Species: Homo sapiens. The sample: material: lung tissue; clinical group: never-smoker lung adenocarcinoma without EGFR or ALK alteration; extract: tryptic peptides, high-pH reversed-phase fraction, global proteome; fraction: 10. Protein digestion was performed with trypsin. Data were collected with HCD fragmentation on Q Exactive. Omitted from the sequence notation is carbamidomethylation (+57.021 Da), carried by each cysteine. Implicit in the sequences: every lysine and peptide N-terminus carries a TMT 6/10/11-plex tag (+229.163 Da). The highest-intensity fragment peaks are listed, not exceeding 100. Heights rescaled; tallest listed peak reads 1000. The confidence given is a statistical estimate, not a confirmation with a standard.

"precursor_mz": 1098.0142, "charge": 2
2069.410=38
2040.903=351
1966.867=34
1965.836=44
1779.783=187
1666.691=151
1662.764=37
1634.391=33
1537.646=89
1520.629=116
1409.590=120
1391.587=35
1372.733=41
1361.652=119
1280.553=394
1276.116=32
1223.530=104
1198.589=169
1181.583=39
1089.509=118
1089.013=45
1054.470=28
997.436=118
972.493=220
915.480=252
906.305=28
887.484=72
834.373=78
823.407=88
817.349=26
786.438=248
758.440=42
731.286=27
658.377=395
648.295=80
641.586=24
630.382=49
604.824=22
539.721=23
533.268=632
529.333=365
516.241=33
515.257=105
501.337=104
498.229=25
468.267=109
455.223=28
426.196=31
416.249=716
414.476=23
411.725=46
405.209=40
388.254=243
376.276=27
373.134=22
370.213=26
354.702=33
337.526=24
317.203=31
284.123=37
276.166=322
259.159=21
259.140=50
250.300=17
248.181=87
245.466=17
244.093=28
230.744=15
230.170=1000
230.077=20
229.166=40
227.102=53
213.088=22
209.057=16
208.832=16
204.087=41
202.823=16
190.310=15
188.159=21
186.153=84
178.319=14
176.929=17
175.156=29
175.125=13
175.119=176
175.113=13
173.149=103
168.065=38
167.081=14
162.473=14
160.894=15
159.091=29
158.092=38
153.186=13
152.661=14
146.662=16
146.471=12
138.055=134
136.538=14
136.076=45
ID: WIEQEGPEYWDQETR (0.99)
Modifications: only the fixed ones
Molecular formula: C96[13C]4H140N23[15N]O32
Calculated monoisotopic mass: 2194.0170 Da
Precursor error: -1.4 ppm
Share of listed intensity explained: 77%
Bonds covered: 13 of 14
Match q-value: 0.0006
Measured neutral mass: 2194.014 Da
Order taken from the database: P7-E8
Interpreted peaks: 136.08: Imm-Y, 158.09: y1-NH3, 159.09: Imm-W, 175.12: y1, 227.10: internal PE, 230.17: cleaved tag, 244.09: internal DQ, 259.14: y2-NH3, 276.17: y2, 284.12: internal EGP, 373.13: internal DQE, 388.25: a1, 405.21: y3, 416.25: b1, 501.34: a2, 515.26: y4-H2O, 516.24: y4-NH3, 529.33: b2, 533.27: y4, 630.38: a3, 648.30: y5, 658.38: b3, 758.44: a4, 786.44: b4, 817.35: y6-NH3, 834.37: y6, 887.48: a5, 915.48: b5, 972.49: b6, 997.44: y7, 1089.01: precursor-H2O 2+, 1089.51: precursor-NH3 2+, 1198.59: b8, 1223.53: y9, 1280.55: y10, 1361.65: b9, 1391.59: y11-H2O, 1409.59: y11, 1520.63: y12-NH3, 1537.65: y12, 1662.76: b11, 1666.69: y13, 1779.78: y14